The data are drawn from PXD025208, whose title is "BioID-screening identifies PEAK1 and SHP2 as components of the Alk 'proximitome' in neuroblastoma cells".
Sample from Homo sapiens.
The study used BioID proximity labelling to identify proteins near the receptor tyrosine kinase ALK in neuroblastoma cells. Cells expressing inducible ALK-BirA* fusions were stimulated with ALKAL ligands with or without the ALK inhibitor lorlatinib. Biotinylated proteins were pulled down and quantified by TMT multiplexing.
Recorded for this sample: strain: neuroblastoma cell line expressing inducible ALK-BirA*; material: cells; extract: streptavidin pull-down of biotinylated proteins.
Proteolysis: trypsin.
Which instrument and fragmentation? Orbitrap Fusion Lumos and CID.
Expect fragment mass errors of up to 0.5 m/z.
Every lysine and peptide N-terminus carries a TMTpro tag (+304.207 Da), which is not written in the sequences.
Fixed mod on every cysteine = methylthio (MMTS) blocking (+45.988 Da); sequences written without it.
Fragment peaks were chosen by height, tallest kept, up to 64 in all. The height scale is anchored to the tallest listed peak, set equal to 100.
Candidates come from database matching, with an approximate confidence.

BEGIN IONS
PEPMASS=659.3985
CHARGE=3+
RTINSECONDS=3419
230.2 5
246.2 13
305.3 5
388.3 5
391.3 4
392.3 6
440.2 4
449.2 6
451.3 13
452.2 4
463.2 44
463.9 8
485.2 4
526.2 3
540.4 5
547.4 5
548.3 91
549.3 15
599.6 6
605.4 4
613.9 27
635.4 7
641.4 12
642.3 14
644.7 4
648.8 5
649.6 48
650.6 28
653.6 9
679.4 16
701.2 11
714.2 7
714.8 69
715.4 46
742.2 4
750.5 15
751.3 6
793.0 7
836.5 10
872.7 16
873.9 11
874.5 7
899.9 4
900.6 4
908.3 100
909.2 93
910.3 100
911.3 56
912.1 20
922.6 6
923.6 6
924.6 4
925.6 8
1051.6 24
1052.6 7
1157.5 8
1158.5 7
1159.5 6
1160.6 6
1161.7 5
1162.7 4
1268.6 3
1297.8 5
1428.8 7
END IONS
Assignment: STKPGFAMPK 0.99
Modifications: only the fixed ones
Elemental formula: C72[13C]21H153N15[15N]6O22S
Calculated monoisotopic mass: 1975.1746 Da
Precursor mass error: -0.5 ppm
Cleavages seen: 7 of 9
From protein: Protein AHNAK2 (AHNAK2, Q8IVF2)
Position in protein: 5016-5025
Taxon: Homo sapiens
Precursor neutral mass: 1975.174 Da
Order not shown by the fragments: T2-K3, P4-G5
Peak annotations: 392.3: b1 | 451.3: y1 | 452.2: y1 13C | 463.2: b3++ | 526.2: y7++ | 540.4: b5++ | 548.3: y2 | 549.3: y2 13C | 613.9: b6++ | 649.6: b7++ | 653.6: parent-H2O+++ | 679.4: y3 | 714.8: b8++ | 750.5: y4 | 751.3: y4 13C | 793.0: y9++ | 925.6: b3 | 1051.6: y7 | 1052.6: y7 13C | 1297.8: b7 | 1428.8: b8